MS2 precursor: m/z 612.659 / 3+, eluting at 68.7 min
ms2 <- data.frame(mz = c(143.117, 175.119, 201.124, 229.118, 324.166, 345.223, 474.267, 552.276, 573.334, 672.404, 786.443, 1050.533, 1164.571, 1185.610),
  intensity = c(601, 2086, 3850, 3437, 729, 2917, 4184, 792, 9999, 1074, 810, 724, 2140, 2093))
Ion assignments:
- 175.119: y1+ +R
- 345.223: y3+ +GL
- 474.267: y4+ +E
- 573.334: y5+ +V
- 672.404: y6+ +V
- 786.443: y7+ +N
- 1185.610: y11+
- 229.118: b2+ +VE
- 552.276: b5+ +VSH
- 1050.533: b10+
- 1164.571: b11+ +N
- 201.124: a2+
- 324.166: int. VSH
Leading candidate: VEVSHVGLNDNVVEGLR
Posterior probability: 99%
PTMs: none
Elemental formula: C78H130N24O27
Calculated monoisotopic mass: 1834.9537 Da
Share of listed intensity explained: 98%
Cleavages seen: 9 of 16
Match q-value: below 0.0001
Source protein: Carbamoyl phosphate synthase small chain (carA, A0A4Y4B5E5)
Protein positions: 335-351
Measured neutral mass: 1834.955 Da

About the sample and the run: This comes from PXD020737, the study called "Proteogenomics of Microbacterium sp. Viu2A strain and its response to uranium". The sample originates from Microbacterium sp. The sample: strain: Viu2A. The protein sample was treated with trypsin for digestion. The instrument used was Q Exactive HF.